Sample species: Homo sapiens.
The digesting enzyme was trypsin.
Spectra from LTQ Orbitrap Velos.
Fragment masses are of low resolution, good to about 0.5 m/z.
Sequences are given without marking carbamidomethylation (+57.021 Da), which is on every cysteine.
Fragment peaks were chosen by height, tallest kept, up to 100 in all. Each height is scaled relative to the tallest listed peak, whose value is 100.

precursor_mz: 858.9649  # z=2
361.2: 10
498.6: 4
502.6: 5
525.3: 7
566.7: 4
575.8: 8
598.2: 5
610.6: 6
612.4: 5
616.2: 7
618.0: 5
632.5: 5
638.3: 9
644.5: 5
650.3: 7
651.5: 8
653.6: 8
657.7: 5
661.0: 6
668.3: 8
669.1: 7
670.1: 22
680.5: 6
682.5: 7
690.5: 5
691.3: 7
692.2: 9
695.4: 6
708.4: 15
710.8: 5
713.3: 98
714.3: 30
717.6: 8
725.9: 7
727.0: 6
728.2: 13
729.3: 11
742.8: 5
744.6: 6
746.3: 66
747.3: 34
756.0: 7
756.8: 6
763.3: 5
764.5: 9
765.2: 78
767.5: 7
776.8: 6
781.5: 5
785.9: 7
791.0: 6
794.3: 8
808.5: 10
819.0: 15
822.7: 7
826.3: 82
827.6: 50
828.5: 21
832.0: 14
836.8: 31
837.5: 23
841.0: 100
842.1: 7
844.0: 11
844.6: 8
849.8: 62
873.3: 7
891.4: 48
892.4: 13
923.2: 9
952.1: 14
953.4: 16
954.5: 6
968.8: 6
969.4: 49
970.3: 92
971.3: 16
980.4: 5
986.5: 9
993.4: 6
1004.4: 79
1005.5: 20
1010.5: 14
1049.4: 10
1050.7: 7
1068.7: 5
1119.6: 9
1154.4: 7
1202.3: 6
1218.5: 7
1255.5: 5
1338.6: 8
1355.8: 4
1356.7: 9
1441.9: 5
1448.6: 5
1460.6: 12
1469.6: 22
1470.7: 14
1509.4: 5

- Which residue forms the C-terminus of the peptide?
  K (lysine).

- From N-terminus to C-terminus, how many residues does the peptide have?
  The peptide is 17 residues long.

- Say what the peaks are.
  361.2 y3 | 650.3 y6 | 794.3 y8 | 891.4 y9 | 1004.4 y10 | 1119.6 y11 | 1218.5 y12 | 765.2 y15²⁺ | 808.5 y16²⁺ | 598.2 b6 | 713.3 b7 | 826.3 b8 | 980.4 b10 | 1154.4 b12 | 1255.5 b13 | 1469.6 b15 | 873.3 y9-H2O | 986.5 y10-H2O | 1049.4 b11-H2O | 1338.6 b14-H2O | 1356.7 b14 or y13-H2O | 849.8 precursor-H2O²⁺ | 714.3 b7+i | 892.4 y9+i | 1005.5 y10+i | 1470.7 b15+i

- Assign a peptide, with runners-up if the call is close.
    TSPGRVDLPGSSTTLTK [very high, 99%]

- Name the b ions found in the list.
  b6, b7, b8, b10, b12, b13 and b15.

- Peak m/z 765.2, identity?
  The peak at m/z 765.2 comes from y15²⁺, that is, the last 15 residues (PGRVDLPGSSTTLTK), charge 2+.

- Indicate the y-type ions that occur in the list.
  y3, y6, y8, y9, y10, y11, y12, y15 and y16.